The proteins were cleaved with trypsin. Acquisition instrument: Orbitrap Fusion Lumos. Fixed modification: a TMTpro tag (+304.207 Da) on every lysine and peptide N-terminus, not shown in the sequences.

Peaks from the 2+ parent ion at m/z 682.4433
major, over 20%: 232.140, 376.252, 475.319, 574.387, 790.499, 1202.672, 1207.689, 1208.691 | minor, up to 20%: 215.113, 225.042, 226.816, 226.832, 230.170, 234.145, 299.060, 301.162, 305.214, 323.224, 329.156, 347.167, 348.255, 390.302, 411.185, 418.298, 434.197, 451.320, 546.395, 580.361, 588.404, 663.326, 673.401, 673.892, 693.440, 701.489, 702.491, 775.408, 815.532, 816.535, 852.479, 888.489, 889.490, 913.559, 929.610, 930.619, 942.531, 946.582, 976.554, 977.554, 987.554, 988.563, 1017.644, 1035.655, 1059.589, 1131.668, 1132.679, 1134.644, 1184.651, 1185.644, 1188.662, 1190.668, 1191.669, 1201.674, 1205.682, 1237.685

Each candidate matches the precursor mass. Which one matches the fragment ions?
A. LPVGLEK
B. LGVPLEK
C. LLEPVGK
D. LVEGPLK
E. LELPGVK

B (LGVPLEK). b and y ions with a match: 6 for A, 9 for B, 4 for C, 4 for D and 4 for E.

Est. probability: 0.98
Identified fragments:
- whole tag, 305.214
- a1, 390.302
- b1, 418.298
- y1, 451.320
- b2, 475.319
- a3, 546.395
- b3, 574.387
- y2, 580.361
- y3, 693.440
- y4, 790.499
- b6, 913.559
- y6, 946.582